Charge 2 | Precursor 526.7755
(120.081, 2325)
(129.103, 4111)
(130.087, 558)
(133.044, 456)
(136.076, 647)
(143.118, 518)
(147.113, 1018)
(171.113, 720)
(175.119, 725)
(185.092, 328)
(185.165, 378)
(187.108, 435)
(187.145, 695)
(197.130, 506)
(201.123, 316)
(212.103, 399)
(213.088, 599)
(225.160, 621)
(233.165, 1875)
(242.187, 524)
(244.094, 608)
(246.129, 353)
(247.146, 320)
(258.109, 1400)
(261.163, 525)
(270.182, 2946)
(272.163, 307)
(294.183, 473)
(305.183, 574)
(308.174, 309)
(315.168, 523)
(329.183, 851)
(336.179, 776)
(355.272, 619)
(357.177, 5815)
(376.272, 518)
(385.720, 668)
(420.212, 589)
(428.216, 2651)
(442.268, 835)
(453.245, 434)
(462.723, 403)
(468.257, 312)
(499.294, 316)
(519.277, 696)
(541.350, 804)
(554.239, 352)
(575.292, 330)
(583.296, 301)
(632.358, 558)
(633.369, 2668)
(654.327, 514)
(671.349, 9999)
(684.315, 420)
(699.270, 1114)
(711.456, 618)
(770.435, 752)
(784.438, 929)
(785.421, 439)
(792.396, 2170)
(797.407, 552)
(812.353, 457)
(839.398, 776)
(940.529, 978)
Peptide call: FIC[Carbamidomethyl]IVDASK
Probability: 0.99
Other contenders: nothing close
PTMs: carbamidomethylation on C3 | Molecular formula: C47H77N11O14S | Monoisotopic mass: 1051.5372 Da | Bonds covered: 7 of 8 | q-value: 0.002
Peak identities: 129.103: y1-H2O, 120.081: imm(F), 792.396: y7, 233.165: a2, 147.113: y1, 519.277: y5, 420.212: y4, 305.183: y3, 130.087: y1-NH3, 632.358: y6, 261.163: b2, 133.044: imm(C(cam)), 453.245: y8++, 308.174: y6-NH3++

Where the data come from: The digest was prepared with trypsin. Fragment spectra were generated by HCD and measured on LTQ Orbitrap Elite.